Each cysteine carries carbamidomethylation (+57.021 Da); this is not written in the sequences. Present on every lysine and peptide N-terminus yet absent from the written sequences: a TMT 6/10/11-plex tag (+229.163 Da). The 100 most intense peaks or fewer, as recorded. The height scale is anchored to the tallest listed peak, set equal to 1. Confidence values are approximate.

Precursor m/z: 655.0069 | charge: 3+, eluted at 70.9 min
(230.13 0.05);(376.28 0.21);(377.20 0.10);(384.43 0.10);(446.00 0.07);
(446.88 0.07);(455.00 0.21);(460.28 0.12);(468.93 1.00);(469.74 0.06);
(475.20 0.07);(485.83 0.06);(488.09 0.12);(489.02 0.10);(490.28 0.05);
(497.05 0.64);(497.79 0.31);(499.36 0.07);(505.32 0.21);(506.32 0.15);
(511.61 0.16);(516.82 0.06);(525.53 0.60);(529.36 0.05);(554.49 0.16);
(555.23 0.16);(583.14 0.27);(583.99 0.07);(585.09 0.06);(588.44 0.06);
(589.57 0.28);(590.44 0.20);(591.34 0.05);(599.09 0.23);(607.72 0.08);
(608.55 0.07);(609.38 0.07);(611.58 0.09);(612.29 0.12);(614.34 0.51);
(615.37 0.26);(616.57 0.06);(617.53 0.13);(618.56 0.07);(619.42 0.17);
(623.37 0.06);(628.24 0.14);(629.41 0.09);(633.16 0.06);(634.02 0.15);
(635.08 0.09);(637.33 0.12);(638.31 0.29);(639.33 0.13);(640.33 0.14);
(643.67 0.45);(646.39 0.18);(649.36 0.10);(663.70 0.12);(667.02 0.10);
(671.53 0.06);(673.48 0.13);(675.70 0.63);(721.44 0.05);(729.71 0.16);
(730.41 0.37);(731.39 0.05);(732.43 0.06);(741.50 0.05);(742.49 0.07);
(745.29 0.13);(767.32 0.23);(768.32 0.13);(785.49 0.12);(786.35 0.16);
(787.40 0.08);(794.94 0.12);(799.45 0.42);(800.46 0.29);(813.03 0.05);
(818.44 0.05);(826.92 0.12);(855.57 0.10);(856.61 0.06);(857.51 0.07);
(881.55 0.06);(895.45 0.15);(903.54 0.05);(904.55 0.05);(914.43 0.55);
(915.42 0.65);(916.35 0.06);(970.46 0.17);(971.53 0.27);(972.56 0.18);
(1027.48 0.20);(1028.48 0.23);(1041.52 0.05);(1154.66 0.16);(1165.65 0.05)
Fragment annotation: y3+ +YHR 475.20, y4+ +Y 638.31, y5+ +E 767.32, y6+ +F 914.43, y7+ +L 1027.48, y10++ +GQH 675.70, b3+ +VAV 499.36, b4+ +D 614.34, b5+ +G 671.53, b6+ +Q 799.45, b7++ +H 468.93, b8++ +L 525.53, b9++ +F 599.09, b4+ isotope 615.37, y4+ isotope 639.33, y5+ isotope 768.32
Matches:
* VAVDGQHLFEYYHR 99%
Mods: only the fixed ones
Calculated mass: 1961.9951 Da
Explained intensity: 32%
Bond coverage: 9 of 13
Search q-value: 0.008
Protein match: Galectin-9 (LGALS9, O00182)
Residues: 319-332
Order not fixed by the main ion series: V1-V3, Y12-R14

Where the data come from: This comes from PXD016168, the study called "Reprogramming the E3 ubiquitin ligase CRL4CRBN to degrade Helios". The material is from Homo sapiens. Proteolysis: trypsin. These are CID spectra acquired on Orbitrap Fusion Lumos. Fragment m/z values are accurate only to about 0.5.